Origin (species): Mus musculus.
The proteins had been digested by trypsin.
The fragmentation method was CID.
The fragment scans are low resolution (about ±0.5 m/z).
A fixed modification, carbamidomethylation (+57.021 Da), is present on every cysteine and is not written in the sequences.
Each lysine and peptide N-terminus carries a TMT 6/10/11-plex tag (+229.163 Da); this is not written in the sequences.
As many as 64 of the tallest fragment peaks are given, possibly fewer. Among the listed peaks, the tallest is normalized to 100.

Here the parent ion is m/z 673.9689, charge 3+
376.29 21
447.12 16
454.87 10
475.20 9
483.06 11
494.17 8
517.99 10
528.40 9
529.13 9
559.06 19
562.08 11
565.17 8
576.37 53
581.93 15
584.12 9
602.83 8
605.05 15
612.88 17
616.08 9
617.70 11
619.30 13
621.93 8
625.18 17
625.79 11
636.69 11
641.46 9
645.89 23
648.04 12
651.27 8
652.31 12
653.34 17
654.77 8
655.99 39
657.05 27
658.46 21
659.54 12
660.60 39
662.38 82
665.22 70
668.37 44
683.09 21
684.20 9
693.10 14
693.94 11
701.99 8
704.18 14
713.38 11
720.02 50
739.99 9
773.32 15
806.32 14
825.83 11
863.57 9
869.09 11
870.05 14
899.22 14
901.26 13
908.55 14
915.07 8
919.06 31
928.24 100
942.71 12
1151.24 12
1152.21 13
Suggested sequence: TYAQSQGWWTGDDEF
P(correct): 90%
Other possibilities: none close
Modified residues: only the fixed ones; Elemental formula: C89[13C]4H123N20[15N]O30; Calculated monoisotopic mass: 2018.8849 Da; Intensity explained: 32%; Backbone bonds with an ion: 8 of 14; Protein match: Secernin-1 (Scrn1, Q9CZC8); Location: 206-220; Taxon: Mus musculus; Precursor neutral mass: 2018.885 Da; Stretches of unproven order: T1-Y2, Q4-Q6, G7-W8, G11-D13
Assignments:
- b2, 494.17
- b3, 565.17
- b8(2+), 576.37
- b9-18(2+), 660.60
- parent-18(3+), 668.37
- y6, 683.09
- y6 isotope, 684.20
- b10(2+), 720.02
- b13(2+), 863.57
- b6, 908.55
- b14-18(2+), 919.06
- b14(2+), 928.24